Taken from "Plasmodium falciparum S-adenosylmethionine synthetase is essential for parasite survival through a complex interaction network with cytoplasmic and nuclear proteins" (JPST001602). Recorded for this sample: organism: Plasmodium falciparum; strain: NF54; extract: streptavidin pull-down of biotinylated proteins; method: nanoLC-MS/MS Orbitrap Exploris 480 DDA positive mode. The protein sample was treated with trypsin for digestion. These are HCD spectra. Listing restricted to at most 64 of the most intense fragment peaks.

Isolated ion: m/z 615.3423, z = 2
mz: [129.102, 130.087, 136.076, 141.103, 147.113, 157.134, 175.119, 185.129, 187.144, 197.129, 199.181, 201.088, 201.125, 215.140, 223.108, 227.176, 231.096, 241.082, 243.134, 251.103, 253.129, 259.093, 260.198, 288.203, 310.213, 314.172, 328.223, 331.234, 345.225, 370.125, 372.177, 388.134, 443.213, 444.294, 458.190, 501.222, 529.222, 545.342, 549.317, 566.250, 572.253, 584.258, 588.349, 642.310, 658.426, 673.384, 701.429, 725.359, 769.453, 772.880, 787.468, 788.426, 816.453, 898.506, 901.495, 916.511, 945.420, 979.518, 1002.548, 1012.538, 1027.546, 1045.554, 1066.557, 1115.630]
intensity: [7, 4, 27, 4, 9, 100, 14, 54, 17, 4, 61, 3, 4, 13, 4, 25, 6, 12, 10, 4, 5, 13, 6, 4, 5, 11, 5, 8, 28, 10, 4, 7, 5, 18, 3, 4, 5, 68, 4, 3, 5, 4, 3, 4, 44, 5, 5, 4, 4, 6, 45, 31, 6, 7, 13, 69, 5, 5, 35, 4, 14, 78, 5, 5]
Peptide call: ALEEEITVGLR, probability 99%
Calculated mass: 1228.6663 Da
Observed mass: 1228.670 Da
Peak assignments:
- 157.134: a2
- 175.119: y1
- 185.129: b2
- 187.144: internal IT-CO
- 197.129: internal IT-H2O
- 201.125: internal TV
- 215.140: internal IT
- 231.096: internal EE-CO
- 241.082: internal EE-H2O
- 243.134: internal LE
- 259.093: internal EE
- 288.203: y2
- 314.172: b3
- 345.225: y3
- 370.125: internal EEE-H2O
- 372.177: internal LEE
- 388.134: internal EEE
- 443.213: b4
- 444.294: y4
- 501.222: internal LEEE
- 545.342: y5
- 572.253: b5
- 658.426: y6
- 769.453: y7-H2O
- 787.468: y7
- 898.506: y8-H2O
- 916.511: y8
- 1027.546: y9-H2O
- 1045.554: y9
Probably mixed in: YSYDLSNVIR [z=2] - b2 251.103, y5 588.349, y6 701.429, y7 816.453, y8 979.518, y9 1066.557